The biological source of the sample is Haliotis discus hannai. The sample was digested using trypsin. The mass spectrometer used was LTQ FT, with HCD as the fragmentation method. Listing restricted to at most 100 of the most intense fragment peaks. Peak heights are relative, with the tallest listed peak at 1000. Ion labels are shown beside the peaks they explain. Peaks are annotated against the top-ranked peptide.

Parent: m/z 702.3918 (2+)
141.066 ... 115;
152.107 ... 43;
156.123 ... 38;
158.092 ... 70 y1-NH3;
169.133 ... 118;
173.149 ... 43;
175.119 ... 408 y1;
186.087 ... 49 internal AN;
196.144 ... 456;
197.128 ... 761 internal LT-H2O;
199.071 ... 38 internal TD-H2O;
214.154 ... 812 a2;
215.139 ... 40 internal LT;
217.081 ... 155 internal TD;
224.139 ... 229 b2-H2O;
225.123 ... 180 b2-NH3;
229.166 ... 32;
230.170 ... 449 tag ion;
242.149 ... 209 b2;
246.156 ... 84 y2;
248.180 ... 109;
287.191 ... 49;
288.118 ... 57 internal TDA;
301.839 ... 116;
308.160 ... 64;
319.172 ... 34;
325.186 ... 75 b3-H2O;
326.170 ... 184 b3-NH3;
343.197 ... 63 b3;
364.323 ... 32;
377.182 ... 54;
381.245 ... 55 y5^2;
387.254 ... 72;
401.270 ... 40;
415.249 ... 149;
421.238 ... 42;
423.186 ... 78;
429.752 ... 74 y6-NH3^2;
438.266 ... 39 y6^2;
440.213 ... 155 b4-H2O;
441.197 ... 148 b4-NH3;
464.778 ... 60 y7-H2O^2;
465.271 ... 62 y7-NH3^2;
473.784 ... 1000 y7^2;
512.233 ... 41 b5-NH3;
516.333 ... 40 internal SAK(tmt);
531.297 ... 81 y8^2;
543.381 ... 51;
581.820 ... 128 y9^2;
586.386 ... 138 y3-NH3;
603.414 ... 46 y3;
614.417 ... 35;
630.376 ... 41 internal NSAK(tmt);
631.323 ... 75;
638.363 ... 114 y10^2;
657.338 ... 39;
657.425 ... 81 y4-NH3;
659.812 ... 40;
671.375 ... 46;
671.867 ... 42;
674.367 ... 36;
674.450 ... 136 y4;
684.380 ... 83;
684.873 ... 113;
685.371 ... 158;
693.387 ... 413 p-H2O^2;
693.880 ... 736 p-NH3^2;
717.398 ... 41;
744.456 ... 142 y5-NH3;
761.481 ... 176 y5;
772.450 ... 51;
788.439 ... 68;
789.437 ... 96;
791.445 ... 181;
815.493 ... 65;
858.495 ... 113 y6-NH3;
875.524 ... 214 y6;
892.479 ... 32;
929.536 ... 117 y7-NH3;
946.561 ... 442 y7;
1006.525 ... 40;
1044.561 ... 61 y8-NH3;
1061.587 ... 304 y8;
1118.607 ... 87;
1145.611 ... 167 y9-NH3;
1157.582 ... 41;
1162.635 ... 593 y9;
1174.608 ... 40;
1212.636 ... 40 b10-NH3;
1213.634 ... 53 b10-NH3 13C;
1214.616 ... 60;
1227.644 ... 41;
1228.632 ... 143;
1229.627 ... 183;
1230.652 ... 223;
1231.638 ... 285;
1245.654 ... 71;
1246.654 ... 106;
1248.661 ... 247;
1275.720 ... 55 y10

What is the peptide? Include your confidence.
QLTDANSAK(tmt)AR - almost certain

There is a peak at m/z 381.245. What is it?
The ion y5^2 gives the peak at m/z 381.245; it corresponds to the last 5 residues (SAKAR), charge 2+.

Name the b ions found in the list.
b2 and b3.

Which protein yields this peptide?
Paramyosin (A0A286QYA2), residues 191 to 201.